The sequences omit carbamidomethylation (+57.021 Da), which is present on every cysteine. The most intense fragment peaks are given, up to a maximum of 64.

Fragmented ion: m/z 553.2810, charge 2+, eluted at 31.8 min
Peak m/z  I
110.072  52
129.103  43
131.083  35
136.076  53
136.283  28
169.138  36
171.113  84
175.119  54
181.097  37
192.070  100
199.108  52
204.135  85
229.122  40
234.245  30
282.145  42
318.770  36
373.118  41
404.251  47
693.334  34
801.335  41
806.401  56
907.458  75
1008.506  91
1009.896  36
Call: PTTLCETVGK
Confidence: very high
Modifications: only the fixed ones
Monoisotopic mass: 1104.5485 Da
Mass error: -1.0 ppm
Intensity explained: 45%
Backbone bonds with an ion: 4 of 9
Species: Homo sapiens
Precursor neutral mass: 1104.547 Da
Order not shown by the fragments: T3-E6, T7-V8, G9-K10
Annotated peaks: 129.103 (y1-H2O) | 171.113 (a2) | 181.097 (b2-H2O) | 199.108 (b2) | 204.135 (y2) | 282.145 (b3-H2O) | 404.251 (y4) | 907.458 (y8) | 1008.506 (y9)

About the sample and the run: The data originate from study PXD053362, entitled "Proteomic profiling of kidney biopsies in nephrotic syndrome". Derived from Homo sapiens. Kidney biopsies from children and adults with idiopathic nephrotic syndrome, classified as minimal change disease or focal segmental glomerulosclerosis across three age groups, were laser-microdissected into glomeruli and tubulointerstitium and analysed by label-free proteomics. The aim was to find proteomic patterns related to histological pattern and age. Sample details: material: laser-microdissected kidney biopsy tissue (FFPE); clinical group: idiopathic nephrotic syndrome. Proteins were subjected to digestion with trypsin. These are HCD spectra acquired on Orbitrap Exploris 480.